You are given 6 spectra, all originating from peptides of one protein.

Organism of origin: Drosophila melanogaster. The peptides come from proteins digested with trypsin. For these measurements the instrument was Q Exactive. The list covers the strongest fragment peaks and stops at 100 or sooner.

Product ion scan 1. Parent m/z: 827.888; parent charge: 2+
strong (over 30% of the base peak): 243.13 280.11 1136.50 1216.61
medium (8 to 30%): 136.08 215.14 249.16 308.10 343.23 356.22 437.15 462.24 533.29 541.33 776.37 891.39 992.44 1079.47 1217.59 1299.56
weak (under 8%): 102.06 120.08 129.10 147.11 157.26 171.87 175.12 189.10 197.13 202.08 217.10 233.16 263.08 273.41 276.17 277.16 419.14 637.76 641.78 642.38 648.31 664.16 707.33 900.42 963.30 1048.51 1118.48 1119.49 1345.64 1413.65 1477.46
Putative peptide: LELYGSTDQDAWTR [0.99]
What each peak is: 175.12 y(1), 276.17 y(2), 462.24 y(3), 533.29 y(4), 648.31 y(5), 776.37 y(6), 891.39 y(7), 992.44 y(8), 1079.47 y(9), 1136.50 y(10), 1299.56 y(11), 243.13 b(2), 356.22 b(3), 1118.48 y(10)-H2O, 1119.49 y(10)-NH3, 641.78 y(11)-NH3++, 215.14 a(2), 249.16 int. LY-CO, 277.16 int. LY, 102.06 Imm-E, 136.08 Imm-Y

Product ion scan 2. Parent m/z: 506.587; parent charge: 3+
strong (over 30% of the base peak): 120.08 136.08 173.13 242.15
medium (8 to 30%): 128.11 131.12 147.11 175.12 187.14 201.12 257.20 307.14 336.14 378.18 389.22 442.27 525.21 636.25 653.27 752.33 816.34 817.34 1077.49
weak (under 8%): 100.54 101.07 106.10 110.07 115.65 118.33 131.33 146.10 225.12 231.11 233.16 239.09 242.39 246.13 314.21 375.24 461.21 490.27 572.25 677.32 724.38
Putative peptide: SIIQFLYQM[Oxidation]AC[Carbamidomethyl]K [0.99]
What each peak is: 147.11 y(1), 307.14 y(2), 378.18 y(3), 525.21 y(4), 653.27 y(5), 816.34 y(6), 201.12 b(2), 314.21 b(3), 442.27 b(4), 636.25 y(5)-NH3, 752.33 y(6)-CH4SO, 173.13 a(2), 242.15 int. IQ, 389.22 int. IQF, 101.07 Imm-Q, 120.08 Imm-F, 136.08 Imm-Y

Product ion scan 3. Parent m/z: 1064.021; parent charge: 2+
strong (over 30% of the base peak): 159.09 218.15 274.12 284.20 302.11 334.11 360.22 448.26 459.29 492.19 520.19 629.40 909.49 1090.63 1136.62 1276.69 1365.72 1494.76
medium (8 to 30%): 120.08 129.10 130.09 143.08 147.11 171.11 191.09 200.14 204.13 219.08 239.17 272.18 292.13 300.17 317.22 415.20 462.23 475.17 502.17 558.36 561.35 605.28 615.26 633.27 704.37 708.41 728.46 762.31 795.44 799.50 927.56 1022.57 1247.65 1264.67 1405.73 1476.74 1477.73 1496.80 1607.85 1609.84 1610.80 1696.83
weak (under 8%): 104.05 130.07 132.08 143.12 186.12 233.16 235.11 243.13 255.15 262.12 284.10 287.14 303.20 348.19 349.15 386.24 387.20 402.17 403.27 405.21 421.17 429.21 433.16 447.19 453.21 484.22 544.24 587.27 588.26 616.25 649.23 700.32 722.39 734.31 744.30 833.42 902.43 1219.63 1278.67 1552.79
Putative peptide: SMDWIETQNLNSFLMVAK [0.99]
What each peak is: 147.11 y(1), 218.15 y(2), 317.22 y(3), 448.26 y(4), 561.35 y(5), 708.41 y(6), 795.44 y(7), 909.49 y(8), 1022.57 y(9), 1136.62 y(10), 1264.67 y(11), 1365.72 y(12), 1494.76 y(13), 1607.85 y(14), 219.08 b(2), 334.11 b(3), 520.19 b(4), 633.27 b(5), 762.31 b(6), 129.10 y(1)-H2O, 130.09 y(1)-NH3, 200.14 y(2)-H2O, 1247.65 y(11)-NH3, 1476.74 y(13)-H2O, 1477.73 y(13)-NH3, 502.17 b(4)-H2O, 615.26 b(5)-H2O, 744.30 b(6)-H2O, 191.09 a(2), 492.19 a(4), 605.28 a(5), 235.11 int. SF, 243.13 int. IE, 272.18 int. WI-CO, 274.12 int. DW-CO, 300.17 int. WI, 302.11 int. DW, 348.19 int. SFL, 349.15 int. NSF, 415.20 int. DWI, 429.21 int. WIE, 433.16 int. MDW, 462.23 int. LNSF, 544.24 int. DWIE, 104.05 Imm-M, 120.08 Imm-F, 159.09 Imm-W
Likely also present: GLLFSGFEGEYQAVAVVGVGK (2+, m/z 1064.06): 171.11 b(2), 204.13 y(2), 284.20 b(3), 303.20 y(3), 360.22 y(4), 459.29 y(5), 558.36 y(6), 629.40 y(7), 722.39 b(7), 728.46 y(8), 799.50 y(9), 927.56 y(10), 1090.63 y(11), 1276.69 y(13), 1405.73 y(14)

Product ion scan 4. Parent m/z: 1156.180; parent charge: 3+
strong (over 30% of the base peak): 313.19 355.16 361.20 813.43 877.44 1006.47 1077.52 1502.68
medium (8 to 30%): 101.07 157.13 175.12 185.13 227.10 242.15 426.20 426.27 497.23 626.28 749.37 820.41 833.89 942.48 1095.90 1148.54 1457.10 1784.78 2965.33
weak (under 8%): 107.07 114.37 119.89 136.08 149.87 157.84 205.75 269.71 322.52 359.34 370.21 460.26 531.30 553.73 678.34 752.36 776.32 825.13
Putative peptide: ALQLQGC[Carbamidomethyl]TTC[Carbamidomethyl]HVDGMEYPEQAAEGAAM[Oxidation]AVWR [0.99]
What each peak is: 175.12 y(1), 361.20 y(2), 460.26 y(3), 531.30 y(4), 678.34 y(5), 749.37 y(6), 820.41 y(7), 877.44 y(8), 1006.47 y(9), 1077.52 y(10), 1148.54 y(11), 1502.68 y(14), 1457.10 y(26)++, 185.13 b(2), 313.19 b(3), 426.27 b(4), 813.43 y(8)-CH4SO, 157.13 a(2), 227.10 int. PE, 242.15 int. LQ, 355.16 int. PEQ, 370.21 int. QLQ, 426.20 int. PEQA, 497.23 int. PEQAA, 101.07 Imm-Q, 136.08 Imm-Y

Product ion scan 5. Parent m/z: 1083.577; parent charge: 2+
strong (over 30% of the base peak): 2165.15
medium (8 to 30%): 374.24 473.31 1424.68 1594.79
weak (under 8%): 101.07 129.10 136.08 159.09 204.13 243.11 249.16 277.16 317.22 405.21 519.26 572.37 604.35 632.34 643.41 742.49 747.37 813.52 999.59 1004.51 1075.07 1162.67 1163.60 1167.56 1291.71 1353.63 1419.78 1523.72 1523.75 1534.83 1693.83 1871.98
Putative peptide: LYQNIDKEYWAVAVVGLGK [0.90]
What each peak is: 204.13 y(2), 317.22 y(3), 374.24 y(4), 473.31 y(5), 572.37 y(6), 643.41 y(7), 742.49 y(8), 813.52 y(9), 999.59 y(10), 1162.67 y(11), 1291.71 y(12), 1419.78 y(13), 1534.83 y(14), 277.16 b(2), 405.21 b(3), 519.26 b(4), 632.34 b(5), 747.37 b(6), 1004.51 b(8), 1167.56 b(9), 1353.63 b(10), 1424.68 b(11), 1523.75 b(12), 1594.79 b(13), 1693.83 b(14), 129.10 y(1)-H2O, 1871.98 y(17)-H2O, 249.16 a(2), 604.35 a(5), 1075.07 parent-NH3++, 243.11 int. QN, 101.07 Imm-Q, 136.08 Imm-Y, 159.09 Imm-W

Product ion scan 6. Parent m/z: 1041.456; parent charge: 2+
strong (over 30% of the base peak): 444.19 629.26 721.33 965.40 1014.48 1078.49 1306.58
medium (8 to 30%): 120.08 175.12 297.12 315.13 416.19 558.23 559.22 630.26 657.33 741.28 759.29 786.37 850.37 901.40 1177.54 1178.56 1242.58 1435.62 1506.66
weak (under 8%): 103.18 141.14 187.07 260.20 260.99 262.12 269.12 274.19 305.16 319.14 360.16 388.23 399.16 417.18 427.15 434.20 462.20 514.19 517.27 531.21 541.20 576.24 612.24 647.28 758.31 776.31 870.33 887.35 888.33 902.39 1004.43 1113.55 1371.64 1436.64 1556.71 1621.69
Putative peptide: EGAGFNAEEVIDEGM[Oxidation]ENVR [0.99]
What each peak is: 175.12 y(1), 274.19 y(2), 388.23 y(3), 517.27 y(4), 721.33 y(6), 850.37 y(7), 965.40 y(8), 1078.49 y(9), 1177.54 y(10), 1306.58 y(11), 1435.62 y(12), 1506.66 y(13), 187.07 b(2), 315.13 b(4), 462.20 b(5), 576.24 b(6), 647.28 b(7), 776.31 b(8), 1004.43 b(10), 657.33 y(6)-CH4SO, 786.37 y(7)-CH4SO, 901.40 y(8)-CH4SO, 1014.48 y(9)-CH4SO, 1113.55 y(10)-CH4SO, 1371.64 y(12)-CH4SO, 1556.71 y(14)-CH4SO, 297.12 b(4)-H2O, 444.19 b(5)-H2O, 558.23 b(6)-H2O, 559.22 b(6)-NH3, 629.26 b(7)-H2O, 630.26 b(7)-NH3, 758.31 b(8)-H2O, 759.29 b(8)-NH3, 887.35 b(9)-H2O, 888.33 b(9)-NH3, 434.20 a(5), 262.12 int. FN, 319.14 int. GFN, 120.08 Imm-F

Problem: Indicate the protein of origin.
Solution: Cytosol aminopeptidase (S-Lap8, Q7K5K9).

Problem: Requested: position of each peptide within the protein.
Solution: LYQNIDKEYWAVAVVGLGK (100-118), EGAGFNAEEVIDEGMENVR (119-137), ALQLQGCTTCHVDGMEYPEQAAEGAAMAVWR (146-176), LELYGSTDQDAWTR (192-205), SMDWIETQNLNSFLMVAK (251-268), SIIQFLYQMACK (523-534).

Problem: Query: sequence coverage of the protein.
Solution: They cover 113 of 534 residues (21%).